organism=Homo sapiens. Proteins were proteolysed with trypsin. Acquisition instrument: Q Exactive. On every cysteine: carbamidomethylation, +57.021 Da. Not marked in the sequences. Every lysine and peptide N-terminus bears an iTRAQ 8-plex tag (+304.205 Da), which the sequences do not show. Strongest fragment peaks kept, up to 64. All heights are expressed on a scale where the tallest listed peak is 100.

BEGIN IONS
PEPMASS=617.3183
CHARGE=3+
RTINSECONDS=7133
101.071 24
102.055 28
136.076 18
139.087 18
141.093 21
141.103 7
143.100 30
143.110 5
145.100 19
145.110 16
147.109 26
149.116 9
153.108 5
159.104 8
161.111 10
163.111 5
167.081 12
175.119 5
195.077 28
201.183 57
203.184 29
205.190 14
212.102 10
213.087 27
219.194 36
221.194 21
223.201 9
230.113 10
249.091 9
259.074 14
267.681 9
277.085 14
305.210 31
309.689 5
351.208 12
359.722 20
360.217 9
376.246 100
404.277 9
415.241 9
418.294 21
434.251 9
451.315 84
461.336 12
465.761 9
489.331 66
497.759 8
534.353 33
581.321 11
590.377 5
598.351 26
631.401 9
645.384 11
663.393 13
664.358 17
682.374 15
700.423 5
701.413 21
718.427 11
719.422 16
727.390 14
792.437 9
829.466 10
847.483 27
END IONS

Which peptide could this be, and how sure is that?
1. ALETQM(+15.99)EEM(+15.99)K | 0.99

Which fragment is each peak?
451.315 [y1], 598.351 [y2], 727.390 [y3], 376.246 [b1], 489.331 [b2], 719.422 [b4], 847.483 [b5], 534.353 [y2-CH4SO], 581.321 [y2-NH3], 663.393 [y3-CH4SO], 792.437 [y4-CH4SO], 701.413 [b4-H2O], 829.466 [b5-H2O], 461.336 [a2], 590.377 [a3], 101.071 [Imm-Q], 102.055 [Imm-E], 305.210 [cleaved tag]

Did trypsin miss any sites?
No missed cleavages.

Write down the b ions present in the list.
b1, b2, b4 and b5.

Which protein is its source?
Myosin-11 (MYH11, P35749), residues 1536 to 1545.

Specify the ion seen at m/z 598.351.
Ion: y2. m/z: 598.351. Corresponds to the last 2 residues (MK), charge 1+.